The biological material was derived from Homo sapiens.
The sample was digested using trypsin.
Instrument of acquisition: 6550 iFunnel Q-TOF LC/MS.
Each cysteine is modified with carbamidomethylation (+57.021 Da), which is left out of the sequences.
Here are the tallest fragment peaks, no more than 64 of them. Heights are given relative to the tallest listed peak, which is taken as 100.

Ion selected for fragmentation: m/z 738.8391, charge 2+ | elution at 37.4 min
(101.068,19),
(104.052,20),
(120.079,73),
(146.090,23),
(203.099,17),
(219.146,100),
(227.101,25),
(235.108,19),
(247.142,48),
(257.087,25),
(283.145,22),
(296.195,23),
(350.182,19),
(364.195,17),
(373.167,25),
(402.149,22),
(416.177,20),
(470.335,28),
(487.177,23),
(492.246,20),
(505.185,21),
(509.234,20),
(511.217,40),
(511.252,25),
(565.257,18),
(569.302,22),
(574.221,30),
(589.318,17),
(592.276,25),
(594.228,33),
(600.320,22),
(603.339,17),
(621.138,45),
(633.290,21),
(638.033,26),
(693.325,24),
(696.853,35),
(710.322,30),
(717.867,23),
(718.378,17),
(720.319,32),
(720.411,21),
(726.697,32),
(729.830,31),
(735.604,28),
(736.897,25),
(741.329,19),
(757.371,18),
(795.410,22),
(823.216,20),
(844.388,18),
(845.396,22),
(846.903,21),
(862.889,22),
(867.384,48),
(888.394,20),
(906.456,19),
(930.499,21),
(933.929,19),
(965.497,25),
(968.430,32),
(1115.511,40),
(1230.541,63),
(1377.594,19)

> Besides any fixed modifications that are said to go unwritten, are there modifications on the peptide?
No, none.

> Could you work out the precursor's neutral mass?
1475.664 Da, from (m/z − 1.00728) × 2.

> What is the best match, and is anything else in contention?
VFDFTFSPEEMK (confidence 99%)

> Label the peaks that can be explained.
ion	m/z
y5	633.290
y6	720.319
y7	867.384
y8	968.430
y9	1115.511
y10	1230.541
y11	1377.594
b2	247.142
b4	509.234
b7	844.388
b5-H2O	592.276
a2	219.146
precursor-H2O^2	729.830
int FDFT	511.217
imm(M)	104.052
imm(F)	120.079

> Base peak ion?
m/z 219.146 is a2: the first 2 residues (VF), charge 1+, minus CO.

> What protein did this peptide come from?
Aldo-keto reductase family 1 member A1 (AKR1A1, P14550), residues 276 to 287.

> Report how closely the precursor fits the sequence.
That is an error of -0.4 ppm, since the calculated m/z is 738.8394.

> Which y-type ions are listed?
y5, y6, y7, y8, y9, y10 and y11.